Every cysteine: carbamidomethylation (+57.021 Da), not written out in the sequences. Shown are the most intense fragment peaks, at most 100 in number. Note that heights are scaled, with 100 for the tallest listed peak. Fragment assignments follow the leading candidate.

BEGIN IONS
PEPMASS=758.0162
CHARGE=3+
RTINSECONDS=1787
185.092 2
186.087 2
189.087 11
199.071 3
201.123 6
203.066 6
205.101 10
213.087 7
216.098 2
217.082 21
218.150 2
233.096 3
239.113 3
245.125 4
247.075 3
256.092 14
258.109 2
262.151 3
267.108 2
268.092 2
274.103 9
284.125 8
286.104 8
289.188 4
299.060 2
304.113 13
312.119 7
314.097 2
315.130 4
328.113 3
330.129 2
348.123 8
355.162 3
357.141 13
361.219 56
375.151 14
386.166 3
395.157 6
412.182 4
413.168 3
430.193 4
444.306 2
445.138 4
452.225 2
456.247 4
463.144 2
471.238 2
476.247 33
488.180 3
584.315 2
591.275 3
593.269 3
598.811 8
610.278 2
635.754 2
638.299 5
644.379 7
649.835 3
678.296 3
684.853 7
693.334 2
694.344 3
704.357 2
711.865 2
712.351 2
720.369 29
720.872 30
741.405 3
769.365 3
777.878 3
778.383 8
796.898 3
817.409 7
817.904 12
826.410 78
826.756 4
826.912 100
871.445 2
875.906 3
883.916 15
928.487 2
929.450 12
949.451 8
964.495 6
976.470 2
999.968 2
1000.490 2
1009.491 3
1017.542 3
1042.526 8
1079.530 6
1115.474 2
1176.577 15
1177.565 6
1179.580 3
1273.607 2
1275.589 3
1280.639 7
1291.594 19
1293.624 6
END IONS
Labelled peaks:
826.912: y15(2+) iso1
826.410: y15(2+)
361.219: y3
476.247: y4
720.872: y13(2+) iso1
720.369: y13(2+)
217.082: internal DT
883.916: y16(2+)
375.151: b4
256.092: b3-18
357.141: b4-18
304.113: internal SDT
817.904: y15-17(2+)
189.087: internal DT-28
205.101: internal TM-28
274.103: b3
348.123: internal DTM
286.104: internal SDT-18
1042.526: y9-17
284.125: internal PDA
598.811: y10(2+)
949.451: y17(2+)
684.853: y12(2+)
1280.639: y11-17
213.087: internal DP
817.409: y15-18(2+)
203.066: internal SD
245.125: y2-17
1179.580: y10-17
593.269: internal PDAATH
239.113: internal TH
328.113: internal DPD
233.096: internal TM
777.878: y14(2+)
199.071: internal DT-18
262.151: y2
247.075: internal MD
591.275: y5
355.162: internal PDAA
769.365: y14-17(2+)
488.180: b5-18
711.865: y13-17(2+)
999.968: y18(2+)
330.129: internal DDV
185.092: internal DP-28
704.357: y6
258.109: internal DAA
Possible identities: {"ASDTMDPDAATHAQRLDDVSR": "99%"}
PTMs: none; Molecular formula: C90H146N30O37S; Calculated mass: 2271.0186 Da; Matched intensity: 74%; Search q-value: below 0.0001

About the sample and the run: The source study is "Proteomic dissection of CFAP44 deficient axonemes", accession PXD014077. The sample under study is from Leishmania mexicana MHOM/GT/2001/U1103. Experimental condition: strain: MHOM/GT/2001/U1103 Cas9 T7; material: flagellar skeletons (axonemes) of promastigotes; genotype: parental (Cas9 T7); extract: detergent- and salt-insoluble flagellar skeleton fraction. Protease used: trypsin. Setup: Q Exactive, HCD.